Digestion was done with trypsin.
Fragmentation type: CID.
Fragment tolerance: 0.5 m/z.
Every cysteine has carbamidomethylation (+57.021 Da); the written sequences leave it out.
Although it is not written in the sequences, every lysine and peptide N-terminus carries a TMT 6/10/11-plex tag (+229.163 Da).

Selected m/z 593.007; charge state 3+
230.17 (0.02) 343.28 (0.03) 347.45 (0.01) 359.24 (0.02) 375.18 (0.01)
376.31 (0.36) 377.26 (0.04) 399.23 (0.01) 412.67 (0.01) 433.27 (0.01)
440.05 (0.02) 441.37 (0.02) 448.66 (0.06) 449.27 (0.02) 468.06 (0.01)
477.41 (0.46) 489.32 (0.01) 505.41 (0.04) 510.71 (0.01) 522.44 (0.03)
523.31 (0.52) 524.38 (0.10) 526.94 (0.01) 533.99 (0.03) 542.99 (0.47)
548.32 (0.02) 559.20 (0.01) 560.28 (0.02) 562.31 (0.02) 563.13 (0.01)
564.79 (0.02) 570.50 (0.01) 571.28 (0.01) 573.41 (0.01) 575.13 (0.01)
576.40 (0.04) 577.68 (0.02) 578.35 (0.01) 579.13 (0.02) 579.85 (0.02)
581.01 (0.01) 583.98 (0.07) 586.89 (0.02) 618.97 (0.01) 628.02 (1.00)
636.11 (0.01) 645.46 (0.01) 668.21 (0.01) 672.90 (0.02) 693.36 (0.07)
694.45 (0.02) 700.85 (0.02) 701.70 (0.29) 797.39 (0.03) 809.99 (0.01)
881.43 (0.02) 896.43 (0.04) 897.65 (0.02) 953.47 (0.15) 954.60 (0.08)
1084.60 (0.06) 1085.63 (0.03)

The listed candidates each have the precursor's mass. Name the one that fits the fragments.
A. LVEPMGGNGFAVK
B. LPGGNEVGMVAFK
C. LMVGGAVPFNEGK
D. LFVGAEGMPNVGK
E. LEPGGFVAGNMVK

It's B: LPGGNEVGMVAFK. Number of matched b and y ions: 8 for A, 14 for B, 8 for C, 3 for D and 4 for E.

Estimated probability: 99%
Peak labels: 376.31: y(1); 523.31: y(2); 693.36: y(4); 343.28: b(1); 797.39: b(6); 896.43: b(7); 448.66: b(7)++; 953.47: b(8); 477.41: b(8)++; 1084.60: b(9); 542.99: b(9)++; 628.02: b(11)++; 701.70: b(12)++; 505.41: y(2)-H2O; 576.40: y(3)-H2O; 533.99: b(9)-H2O++; 377.26: y(1) isotope; 524.38: y(2) isotope; 694.45: y(4) isotope; 954.60: b(8) isotope; 1085.63: b(9) isotope